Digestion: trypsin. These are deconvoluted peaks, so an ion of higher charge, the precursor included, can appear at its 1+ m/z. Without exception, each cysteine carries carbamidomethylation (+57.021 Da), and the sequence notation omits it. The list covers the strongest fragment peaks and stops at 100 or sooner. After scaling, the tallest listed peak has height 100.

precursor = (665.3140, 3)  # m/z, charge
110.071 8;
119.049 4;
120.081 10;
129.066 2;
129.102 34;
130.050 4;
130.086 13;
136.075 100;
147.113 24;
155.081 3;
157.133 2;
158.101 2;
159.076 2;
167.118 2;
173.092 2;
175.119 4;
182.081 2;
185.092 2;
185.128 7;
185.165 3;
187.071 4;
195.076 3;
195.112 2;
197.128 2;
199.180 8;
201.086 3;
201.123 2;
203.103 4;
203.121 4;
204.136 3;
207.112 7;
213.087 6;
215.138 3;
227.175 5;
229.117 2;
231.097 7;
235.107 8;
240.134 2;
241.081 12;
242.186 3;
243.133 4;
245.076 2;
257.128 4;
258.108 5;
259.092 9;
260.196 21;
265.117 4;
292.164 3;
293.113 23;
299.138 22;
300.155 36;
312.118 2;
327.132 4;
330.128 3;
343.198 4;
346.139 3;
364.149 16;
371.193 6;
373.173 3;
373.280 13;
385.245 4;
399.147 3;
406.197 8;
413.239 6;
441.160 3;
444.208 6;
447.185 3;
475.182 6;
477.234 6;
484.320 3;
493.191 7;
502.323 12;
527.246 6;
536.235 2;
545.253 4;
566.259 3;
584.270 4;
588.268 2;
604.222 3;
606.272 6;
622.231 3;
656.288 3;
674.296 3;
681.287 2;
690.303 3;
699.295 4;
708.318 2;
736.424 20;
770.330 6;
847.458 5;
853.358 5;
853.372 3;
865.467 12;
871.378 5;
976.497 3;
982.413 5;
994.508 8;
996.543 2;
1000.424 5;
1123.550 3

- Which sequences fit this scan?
  YYKEDATEEEAYEILK
Confidence: 0.99

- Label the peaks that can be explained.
  Y immonium: 136.075
y1-H2O: 129.102
y1: 147.113
int YE: 293.113
a2: 299.138
y2: 260.196
y6: 736.424
int EAY: 364.149
y3: 373.280
y1-NH3: 130.086
y4: 502.323
int EE-H2O: 241.081
y7: 865.467
int EE: 259.092
y8: 994.508
int IL-CO: 199.180
int AY: 235.107
int YEI: 406.197
int TE: 231.097
int AY-CO: 207.112
int EEAY: 493.191
b6: 770.330
int TE-H2O: 213.087
int AYEI: 477.234
int KEDA: 444.208
int IL: 227.175
b7: 871.378
y7-H2O: 847.458
b8-H2O: 982.413
b8: 1000.424
b2: 327.132
int YE-CO: 265.117
int TE-CO: 203.103
b5: 699.295
b4: 584.270
int DA: 187.071
int EI: 243.133
int KED: 373.173
y9: 1123.550
int YK: 292.164
y8-H2O: 976.497
b4-H2O: 566.259
b7-H2O: 853.372
int EA: 201.086
int EAY-H2O: 346.139
int EI-CO: 215.138
int AT-H2O: 155.081
int EEA: 330.128
y2-H2O: 242.186
int EEA-H2O: 312.118
int AT: 173.092
int DA-CO: 159.076
int YKED: 536.235
b5-H2O: 681.287
int ED: 245.076

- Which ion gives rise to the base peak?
  m/z: 136.075 | Ion: Y immonium | Description: the immonium ion of tyrosine

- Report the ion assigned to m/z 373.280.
  The peak at m/z 373.280 is y3: the last 3 residues (ILK), charge 1+.

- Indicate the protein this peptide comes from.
  Proteasome subunit beta (LOC118281880, A0A2H1VJ26, Spodoptera frugiperda), residues 151 to 166.